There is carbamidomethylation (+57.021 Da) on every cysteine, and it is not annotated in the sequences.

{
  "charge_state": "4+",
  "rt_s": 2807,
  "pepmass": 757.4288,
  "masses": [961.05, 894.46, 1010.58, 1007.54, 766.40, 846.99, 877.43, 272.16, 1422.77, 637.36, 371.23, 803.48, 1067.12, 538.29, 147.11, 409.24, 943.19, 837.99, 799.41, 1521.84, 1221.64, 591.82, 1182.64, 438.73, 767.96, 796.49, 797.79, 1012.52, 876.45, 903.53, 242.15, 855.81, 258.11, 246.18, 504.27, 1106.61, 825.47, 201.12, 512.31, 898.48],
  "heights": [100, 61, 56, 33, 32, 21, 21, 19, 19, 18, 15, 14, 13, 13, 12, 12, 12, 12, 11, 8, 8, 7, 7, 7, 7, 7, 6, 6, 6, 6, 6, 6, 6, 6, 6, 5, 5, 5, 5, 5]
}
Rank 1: SALVKPVTINVGRAGAASLDVIQEVEYVK - 0.99
Chemical formula: C135H228N36O42; Precursor mass error: +1.6 ppm; Bonds covered: 17 of 28; Order not shown by the fragments: S1-L3, K5-T8, I9-N10, V11-A16
Annotated peaks: 961.05 [b20²⁺] | 894.46 [y7] | 1010.58 [b21²⁺] | 1007.54 [y8] | 766.40 [y6] | 846.99 [b18²⁺] | 877.43 [y7-NH3] | 272.16 [b3] | 637.36 [y5] | 371.23 [b4] | 803.48 [b17²⁺] | 1067.12 [b22²⁺] | 538.29 [y4] | 147.11 [y1] | 409.24 [y3] | 837.99 [b18-H2O²⁺] | 1221.64 [y10] | 438.73 [y7-H2O²⁺] | 767.96 [b16²⁺] | 796.49 [b8] | 876.45 [y7-H2O] | 903.53 [b19²⁺] | 242.15 [int. IQ] | 258.11 [int. QE] | 246.18 [y2] | 504.27 [y8²⁺] | 1106.61 [y9] | 201.12 [int. VT] | 512.31 [b10²⁺]

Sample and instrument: Organisms in this study: Homo sapiens and Mus musculus. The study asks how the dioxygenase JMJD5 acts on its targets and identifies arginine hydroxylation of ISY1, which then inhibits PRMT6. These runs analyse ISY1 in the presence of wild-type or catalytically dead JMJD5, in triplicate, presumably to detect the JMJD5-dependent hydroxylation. Conditions of this sample: genotype: JMJD5 catalytically dead mutant. The protein sample was treated with trypsin for digestion. These are HCD spectra acquired on Orbitrap Fusion Lumos.